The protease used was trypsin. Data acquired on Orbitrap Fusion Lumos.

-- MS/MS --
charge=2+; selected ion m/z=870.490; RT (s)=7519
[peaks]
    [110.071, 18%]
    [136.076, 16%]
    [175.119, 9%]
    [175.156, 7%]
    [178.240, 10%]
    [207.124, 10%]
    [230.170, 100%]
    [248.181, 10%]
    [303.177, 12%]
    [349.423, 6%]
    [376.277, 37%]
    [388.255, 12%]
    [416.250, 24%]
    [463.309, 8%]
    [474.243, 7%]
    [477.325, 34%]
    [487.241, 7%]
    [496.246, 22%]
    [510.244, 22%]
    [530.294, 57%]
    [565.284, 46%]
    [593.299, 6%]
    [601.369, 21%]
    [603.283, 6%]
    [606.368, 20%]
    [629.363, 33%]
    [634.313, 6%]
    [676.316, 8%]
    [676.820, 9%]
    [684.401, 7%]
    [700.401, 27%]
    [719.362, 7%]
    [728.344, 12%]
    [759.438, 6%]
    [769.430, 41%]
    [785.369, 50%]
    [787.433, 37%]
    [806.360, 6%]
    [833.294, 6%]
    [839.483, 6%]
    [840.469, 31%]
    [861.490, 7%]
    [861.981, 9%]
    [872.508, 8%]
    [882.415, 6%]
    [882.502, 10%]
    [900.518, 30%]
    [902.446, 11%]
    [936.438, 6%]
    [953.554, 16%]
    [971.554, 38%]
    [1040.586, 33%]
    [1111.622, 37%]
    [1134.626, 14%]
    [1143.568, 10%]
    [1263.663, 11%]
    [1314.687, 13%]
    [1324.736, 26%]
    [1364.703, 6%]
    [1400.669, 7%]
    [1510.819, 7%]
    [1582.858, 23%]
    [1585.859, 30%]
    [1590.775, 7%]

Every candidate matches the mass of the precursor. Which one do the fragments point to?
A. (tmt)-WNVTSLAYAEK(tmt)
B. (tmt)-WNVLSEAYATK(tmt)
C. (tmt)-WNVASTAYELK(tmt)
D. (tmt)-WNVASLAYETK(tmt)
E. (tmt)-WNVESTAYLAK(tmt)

Candidate D.

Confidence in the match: confident, 99%
Assignments: y1 (376.277), y2 (477.325), y3 (606.368), y4 (769.430), y5 (840.469), y6 (953.554), y7 (1040.586), y8 (1111.622), y10 (1324.736), b1 (416.250), b2 (530.294), b3 (629.363), b4 (700.401), b5 (787.433), b6 (900.518), b7 (971.554), b8 (1134.626), b9 (1263.663), b10 (1364.703), b6-H2O (882.502), a1 (388.255), a3 (601.369), a5 (759.438), precursor-H2O++ (861.490), precursor-NH3++ (861.981), Y immonium (136.076), cleaved tag (230.170)